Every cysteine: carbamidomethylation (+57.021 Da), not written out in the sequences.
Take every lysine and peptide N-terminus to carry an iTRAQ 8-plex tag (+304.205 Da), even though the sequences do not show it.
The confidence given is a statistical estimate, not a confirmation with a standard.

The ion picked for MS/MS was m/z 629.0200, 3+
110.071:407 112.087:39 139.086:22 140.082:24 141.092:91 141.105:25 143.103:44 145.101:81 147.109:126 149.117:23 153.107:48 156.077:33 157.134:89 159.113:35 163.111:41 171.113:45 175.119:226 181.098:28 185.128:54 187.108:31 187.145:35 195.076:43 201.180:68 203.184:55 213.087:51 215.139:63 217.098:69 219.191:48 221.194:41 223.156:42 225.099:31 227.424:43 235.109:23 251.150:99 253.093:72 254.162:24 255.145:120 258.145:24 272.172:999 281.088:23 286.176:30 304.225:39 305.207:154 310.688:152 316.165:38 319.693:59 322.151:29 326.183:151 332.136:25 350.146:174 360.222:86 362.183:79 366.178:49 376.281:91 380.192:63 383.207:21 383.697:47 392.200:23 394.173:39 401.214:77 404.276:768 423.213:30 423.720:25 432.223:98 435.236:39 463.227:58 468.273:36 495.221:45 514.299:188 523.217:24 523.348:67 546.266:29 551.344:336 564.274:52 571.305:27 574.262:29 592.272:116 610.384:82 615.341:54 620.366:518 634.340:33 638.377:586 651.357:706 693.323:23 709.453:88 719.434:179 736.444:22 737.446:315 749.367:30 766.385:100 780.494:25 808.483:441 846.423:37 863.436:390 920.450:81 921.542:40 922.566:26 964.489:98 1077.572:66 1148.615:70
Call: VFSVAITPDHLEPR
ID confidence: firm
Modified residues: only the fixed ones
Elemental formula: C79[13C]7H137N22[15N]O24
Monoisotopic mass: 1884.0412 Da
Error: -1.6 ppm
Share of listed intensity explained: 82%
Backbone bonds with an ion: 13 of 13
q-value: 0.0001
Observed mass: 1884.038 Da
Order not fixed by the main ion series: none
Ions assigned: 110.071 is imm. H; 112.087 is imm. R-17; 157.134 is int(AI-28); 159.113 is int(SV-28); 171.113 is int(VA); 175.119 is y1; 185.128 is int(AI); 187.108 is int(SV); 187.145 is int(IT-28); 213.087 is int(PD); 215.139 is int(IT); 217.098 is int(FS-18); 223.156 is int(HL-28); 225.099 is int(DH-28); 235.109 is int(FS); 251.150 is int(HL); 253.093 is int(DH); 254.162 is y2-18; 255.145 is y2-17; 258.145 is int(SVA); 272.172 is y2; 286.176 is int(AIT); 326.183 is y5^2+; 350.146 is int(PDH); 362.183 is int(HLE-18); 366.178 is int(DHL); 376.281 is a1; 380.192 is int(HLE); 383.207 is y3-18; 383.697 is y6^2+; 401.214 is y3; 404.276 is b1; 423.213 is y7-18^2+; 432.223 is y7^2+; 463.227 is int(PDHL); 495.221 is int(DHLE); 514.299 is y4; 523.348 is a2; 551.344 is b2; 592.272 is int(PDHLE); 610.384 is a3; 615.341 is y11-18^2+; 620.366 is b3-18; 634.340 is y5-17; 638.377 is b3; 651.357 is y5; 709.453 is a4; 719.434 is b4-18; 737.446 is b4; 749.367 is y6-17; 766.385 is y6; 780.494 is a5; 808.483 is b5; 846.423 is y7-17; 863.436 is y7; 964.489 is y8; 1077.572 is y9; 1148.615 is y10

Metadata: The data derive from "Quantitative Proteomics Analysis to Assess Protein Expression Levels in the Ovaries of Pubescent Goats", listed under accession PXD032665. The sample was sourced from Capra hircus. Sample conditions: strain: Anhui white goat; material: ovary; itraq mix: prepubertal and pubertal ovaries. Digestion of the proteins employed trypsin. Run on Q Exactive HF.